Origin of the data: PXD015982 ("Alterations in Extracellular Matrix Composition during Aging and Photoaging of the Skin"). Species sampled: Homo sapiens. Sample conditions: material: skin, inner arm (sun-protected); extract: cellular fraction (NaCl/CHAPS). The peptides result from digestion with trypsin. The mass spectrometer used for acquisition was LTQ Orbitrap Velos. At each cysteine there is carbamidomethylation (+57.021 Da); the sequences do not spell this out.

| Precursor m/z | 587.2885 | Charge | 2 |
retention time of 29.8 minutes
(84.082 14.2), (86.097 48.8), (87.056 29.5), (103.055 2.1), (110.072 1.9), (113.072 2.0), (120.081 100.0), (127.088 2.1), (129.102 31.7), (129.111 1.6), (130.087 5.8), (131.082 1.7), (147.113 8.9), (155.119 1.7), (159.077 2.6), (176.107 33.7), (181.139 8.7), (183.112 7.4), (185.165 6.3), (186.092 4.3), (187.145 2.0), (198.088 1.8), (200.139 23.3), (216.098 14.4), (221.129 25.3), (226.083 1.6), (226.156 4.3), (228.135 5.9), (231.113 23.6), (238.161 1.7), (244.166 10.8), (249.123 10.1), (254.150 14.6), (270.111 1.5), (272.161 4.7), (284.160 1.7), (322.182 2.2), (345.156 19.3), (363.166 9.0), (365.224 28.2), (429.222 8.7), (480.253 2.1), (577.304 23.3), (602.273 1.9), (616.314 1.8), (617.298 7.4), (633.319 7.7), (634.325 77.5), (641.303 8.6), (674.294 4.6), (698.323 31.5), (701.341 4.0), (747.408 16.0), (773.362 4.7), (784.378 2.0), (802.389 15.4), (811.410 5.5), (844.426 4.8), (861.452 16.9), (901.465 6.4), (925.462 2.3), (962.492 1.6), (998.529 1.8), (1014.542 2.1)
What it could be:
1. FTNIGPDTM[Oxidation]R[Label:13C(6)] (prob. 98%)
Modifications: oxidation on M9 and a heavy SILAC label on R10; Elemental formula: C43[13C]6H78N14O17S; Explained intensity: 63%; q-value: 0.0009; From protein: Fibronectin (FN1, P02751); Taxon: Homo sapiens; Observed mass: 1172.562 Da
Peak labels: imm L/I 86.097 | imm N 87.056 | imm F 120.081 | y1 181.139 | a2 221.129 | b2-H2O 231.113 | b2 249.123 | internal GPD 270.111 | b3-H2O 345.156 | b3 363.166 | y3-CH4SO 365.224 | y3 429.222 | y4-CH4SO 480.253 | y5-CH4SO 577.304 | y6-CH4SO 634.325 | y5 641.303 | y6 698.323 | y7-CH4SO 747.408 | y7 811.410 | y8-CH4SO 861.452